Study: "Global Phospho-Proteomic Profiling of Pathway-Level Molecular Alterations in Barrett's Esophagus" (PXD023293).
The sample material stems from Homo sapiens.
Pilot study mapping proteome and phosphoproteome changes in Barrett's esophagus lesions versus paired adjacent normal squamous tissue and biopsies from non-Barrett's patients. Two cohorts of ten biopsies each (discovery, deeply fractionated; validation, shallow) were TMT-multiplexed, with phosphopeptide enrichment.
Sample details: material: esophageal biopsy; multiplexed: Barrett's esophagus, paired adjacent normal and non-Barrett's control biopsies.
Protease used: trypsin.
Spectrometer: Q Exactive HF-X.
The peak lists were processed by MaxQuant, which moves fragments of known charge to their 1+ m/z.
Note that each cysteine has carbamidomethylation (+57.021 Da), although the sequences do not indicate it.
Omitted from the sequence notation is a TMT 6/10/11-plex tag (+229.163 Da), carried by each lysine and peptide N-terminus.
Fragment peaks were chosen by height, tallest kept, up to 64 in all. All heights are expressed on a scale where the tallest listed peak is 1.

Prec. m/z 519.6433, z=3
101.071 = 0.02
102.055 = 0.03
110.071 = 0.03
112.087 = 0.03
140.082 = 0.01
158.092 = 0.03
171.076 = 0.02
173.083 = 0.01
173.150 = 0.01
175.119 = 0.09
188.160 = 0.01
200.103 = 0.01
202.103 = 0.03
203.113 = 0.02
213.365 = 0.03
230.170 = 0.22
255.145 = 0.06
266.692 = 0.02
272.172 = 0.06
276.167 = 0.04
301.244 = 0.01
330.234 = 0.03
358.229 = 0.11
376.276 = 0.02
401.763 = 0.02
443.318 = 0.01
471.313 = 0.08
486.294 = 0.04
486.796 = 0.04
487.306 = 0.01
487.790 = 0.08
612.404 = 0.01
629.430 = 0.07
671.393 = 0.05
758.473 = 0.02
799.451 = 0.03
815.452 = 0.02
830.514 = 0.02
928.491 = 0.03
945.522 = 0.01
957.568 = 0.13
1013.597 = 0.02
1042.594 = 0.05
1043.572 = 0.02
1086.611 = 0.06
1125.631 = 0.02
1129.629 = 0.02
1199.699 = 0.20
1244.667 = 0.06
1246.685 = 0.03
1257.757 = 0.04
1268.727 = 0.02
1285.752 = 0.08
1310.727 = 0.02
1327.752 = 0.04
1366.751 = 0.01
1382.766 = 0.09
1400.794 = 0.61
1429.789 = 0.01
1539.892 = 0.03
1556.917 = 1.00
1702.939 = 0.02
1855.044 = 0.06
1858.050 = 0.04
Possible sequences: {"QIEAQEKPR": 0.99}
Mods: only the fixed ones
Theoretical neutral mass: 1555.9088 Da
Error: -0.5 ppm
Backbone bonds with an ion: 8 of 8
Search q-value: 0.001
Protein: Spectrin beta chain, non-erythrocytic 1 (SPTBN1, Q01082)
Residues: 1933-1941
Species: Homo sapiens
Fragment annotation: 175.119 y1+ | 272.172 y2+ | 629.430 y3+ | 758.473 y4+ | 957.568 y6+ | 1086.611 y7+ | 1199.699 y8+ | 358.229 b1+ | 471.313 b2+ | 671.393 b4+ | 799.451 b5+ | 928.491 b6+ | 1285.752 b7+ | 158.092 y1-NH3+ | 255.145 y2-NH3+ | 612.404 y3-NH3+ | 1268.727 b7-NH3+ | 330.234 a1+ | 443.318 a2+ | 1257.757 a7+ | 1556.917 precursor+ | 101.071 imm(Q) | 102.055 imm(E) | 112.087 imm(R-NH3) | 230.170 intact tag